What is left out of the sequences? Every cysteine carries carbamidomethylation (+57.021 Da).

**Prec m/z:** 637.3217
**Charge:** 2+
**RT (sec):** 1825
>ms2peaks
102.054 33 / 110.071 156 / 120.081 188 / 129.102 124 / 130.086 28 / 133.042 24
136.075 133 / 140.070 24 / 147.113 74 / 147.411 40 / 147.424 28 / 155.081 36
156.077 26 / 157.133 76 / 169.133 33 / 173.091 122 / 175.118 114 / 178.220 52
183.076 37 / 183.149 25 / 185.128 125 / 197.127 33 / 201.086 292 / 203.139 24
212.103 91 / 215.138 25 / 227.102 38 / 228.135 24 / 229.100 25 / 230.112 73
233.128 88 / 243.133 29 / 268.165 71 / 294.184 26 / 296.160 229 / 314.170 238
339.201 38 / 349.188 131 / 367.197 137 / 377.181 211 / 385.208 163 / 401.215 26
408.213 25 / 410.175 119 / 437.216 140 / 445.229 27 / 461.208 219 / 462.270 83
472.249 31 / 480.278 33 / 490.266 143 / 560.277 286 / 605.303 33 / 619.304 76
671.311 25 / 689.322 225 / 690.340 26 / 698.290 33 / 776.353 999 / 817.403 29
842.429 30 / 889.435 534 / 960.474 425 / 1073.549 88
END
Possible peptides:
1. EALALSEVGNDR - 99%
Theoretical neutral mass: 1272.6310 Da; Error: -1.7 ppm; Explained intensity: 62%; Bond coverage: 8 of 11; Precursor neutral mass: 1272.629 Da; Cleavage: one end was not made by the enzyme
Peak identities:
- 102.054: a1
- 157.133: int AL-CO
- 173.091: a2
- 175.118: y1
- 183.076: b2-H2O
- 185.128: int AL
- 201.086: b2
- 296.160: b3-H2O
- 314.170: b3
- 367.197: b4-H2O
- 385.208: b4
- 461.208: y4
- 480.278: b5-H2O
- 560.277: y5
- 671.311: y6-H2O
- 689.322: y6
- 776.353: y7
- 889.435: y8
- 960.474: y9
- 1073.549: y10

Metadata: The sample: run type: standard; material: synthetic tryptic peptide pool. Run on Orbitrap Fusion ETD, fragmented with HCD. No biological sample was used; the peptides were synthesised.